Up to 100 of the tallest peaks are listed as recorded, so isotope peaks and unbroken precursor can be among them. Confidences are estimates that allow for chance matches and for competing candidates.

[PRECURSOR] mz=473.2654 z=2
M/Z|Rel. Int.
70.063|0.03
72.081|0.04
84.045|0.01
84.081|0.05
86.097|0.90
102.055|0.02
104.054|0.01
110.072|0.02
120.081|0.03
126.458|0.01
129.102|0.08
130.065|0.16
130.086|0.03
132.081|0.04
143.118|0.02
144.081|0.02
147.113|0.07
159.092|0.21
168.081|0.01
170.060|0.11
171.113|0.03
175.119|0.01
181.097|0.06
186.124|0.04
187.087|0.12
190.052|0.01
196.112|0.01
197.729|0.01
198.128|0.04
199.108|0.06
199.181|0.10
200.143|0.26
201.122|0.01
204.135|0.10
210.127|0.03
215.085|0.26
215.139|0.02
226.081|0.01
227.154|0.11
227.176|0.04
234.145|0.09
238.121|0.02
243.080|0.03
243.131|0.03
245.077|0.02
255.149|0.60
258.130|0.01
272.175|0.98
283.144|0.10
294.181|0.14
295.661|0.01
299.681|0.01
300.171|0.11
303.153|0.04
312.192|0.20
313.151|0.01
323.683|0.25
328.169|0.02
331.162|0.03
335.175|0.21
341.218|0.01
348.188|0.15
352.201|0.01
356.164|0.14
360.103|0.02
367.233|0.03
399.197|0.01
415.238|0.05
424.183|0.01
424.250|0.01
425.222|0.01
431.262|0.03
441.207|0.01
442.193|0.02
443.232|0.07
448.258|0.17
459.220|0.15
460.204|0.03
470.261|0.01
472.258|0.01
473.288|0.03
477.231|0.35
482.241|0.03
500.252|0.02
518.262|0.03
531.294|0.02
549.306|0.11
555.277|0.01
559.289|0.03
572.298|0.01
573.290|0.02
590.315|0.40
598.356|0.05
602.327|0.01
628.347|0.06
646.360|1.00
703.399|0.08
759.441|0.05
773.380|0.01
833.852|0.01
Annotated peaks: 70.063 [immonium P]; 84.081 [immonium K-17]; 86.097 [immonium L/I]; 104.054 [immonium M]; 129.102 [y(1)-18]; 130.086 [y(1)-17]; 147.113 [y(1)]; 159.092 [immonium W]; 171.113 [int. PT-28]; 181.097 [int. PT-18]; 186.124 [y(2)-18]; 199.108 [int. PT]; 204.135 [y(2)]; 215.139 [int. TL]; 272.175 [a(2)]; 294.181 [int. LPT-18]; 300.171 [b(2)]; 312.192 [int. LPT]; 323.683 [y(6)^2]; 335.175 [y(3)]; 443.232 [int. PTLM]; 448.258 [y(4)]; 500.252 [int. PTLMG]; 531.294 [y(5)-18]; 549.306 [y(5)]; 628.347 [y(6)-18]; 646.360 [y(6)]; 759.441 [y(7)]
Leading candidate: WLPTLMGK, probability 99%
PTMs: none; Formula: C45H72N10O10S; Monoisotopic mass: 944.5154 Da; Share of listed intensity explained: 54%; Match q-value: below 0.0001; Neutral mass: 944.516 Da

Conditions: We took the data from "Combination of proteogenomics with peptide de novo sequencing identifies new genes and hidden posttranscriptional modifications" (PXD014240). Sample source (organism): Sordaria macrospora. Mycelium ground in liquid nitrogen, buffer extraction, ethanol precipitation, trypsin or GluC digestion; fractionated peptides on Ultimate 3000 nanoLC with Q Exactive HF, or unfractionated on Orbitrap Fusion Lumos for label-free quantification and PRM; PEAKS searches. Sample conditions: strain: R19027 (wild type); genotype: wild type; genome: PRJNA391581; material: mycelium; time: 7 days; medium: BMM liquid medium; method: trypsin digestion, pH 8. Cleavage enzyme: trypsin.